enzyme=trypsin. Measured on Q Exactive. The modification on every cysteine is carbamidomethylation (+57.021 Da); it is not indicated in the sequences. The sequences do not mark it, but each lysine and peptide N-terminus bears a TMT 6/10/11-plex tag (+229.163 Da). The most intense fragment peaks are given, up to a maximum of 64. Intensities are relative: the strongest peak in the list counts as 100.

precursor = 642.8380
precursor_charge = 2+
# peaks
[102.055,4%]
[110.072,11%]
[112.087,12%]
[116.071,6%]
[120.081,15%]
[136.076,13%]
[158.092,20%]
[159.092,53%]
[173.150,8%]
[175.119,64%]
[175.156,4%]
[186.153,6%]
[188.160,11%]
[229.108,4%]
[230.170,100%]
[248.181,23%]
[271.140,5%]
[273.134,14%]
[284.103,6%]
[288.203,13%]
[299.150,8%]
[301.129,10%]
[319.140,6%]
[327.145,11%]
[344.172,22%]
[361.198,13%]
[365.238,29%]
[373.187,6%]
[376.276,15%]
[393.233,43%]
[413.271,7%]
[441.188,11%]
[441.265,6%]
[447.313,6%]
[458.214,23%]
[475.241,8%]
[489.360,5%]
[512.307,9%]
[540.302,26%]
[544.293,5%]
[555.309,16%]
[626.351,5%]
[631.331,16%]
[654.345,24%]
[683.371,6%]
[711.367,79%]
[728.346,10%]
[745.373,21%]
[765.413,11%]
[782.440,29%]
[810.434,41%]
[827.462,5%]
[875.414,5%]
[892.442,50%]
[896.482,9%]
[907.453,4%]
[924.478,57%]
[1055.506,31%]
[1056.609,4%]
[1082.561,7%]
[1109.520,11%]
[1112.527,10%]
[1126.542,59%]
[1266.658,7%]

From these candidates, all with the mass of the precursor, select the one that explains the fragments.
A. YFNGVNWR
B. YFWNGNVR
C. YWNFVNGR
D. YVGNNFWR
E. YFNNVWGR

Candidate A. In terms of matched b and y ions, the counts are 13 for A, 6 for B, 3 for C, 5 for D and 8 for E.

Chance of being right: 99%
Annotation:
| m/z | ion |
|---|---|
| 175.119 | y(1) |
| 361.198 | y(2) |
| 475.241 | y(3) |
| 631.331 | y(5) |
| 745.373 | y(6) |
| 373.187 | y(6)^2 |
| 892.442 | y(7) |
| 393.233 | b(1) |
| 540.302 | b(2) |
| 654.345 | b(3) |
| 711.367 | b(4) |
| 810.434 | b(5) |
| 924.478 | b(6) |
| 158.092 | y(1)-NH3 |
| 344.172 | y(2)-NH3 |
| 458.214 | y(3)-NH3 |
| 728.346 | y(6)-NH3 |
| 875.414 | y(7)-NH3 |
| 907.453 | b(6)-NH3 |
| 365.238 | a(1) |
| 512.307 | a(2) |
| 626.351 | a(3) |
| 683.371 | a(4) |
| 782.440 | a(5) |
| 896.482 | a(6) |
| 271.140 | int(NGV) |
| 273.134 | int(NW-CO) |
| 301.129 | int(NW) |
| 319.140 | int(FNG) |
| 112.087 | imm. R-NH3 |
| 120.081 | imm. F |
| 136.076 | imm. Y |
| 159.092 | imm. W |
| 230.170 | tag ion |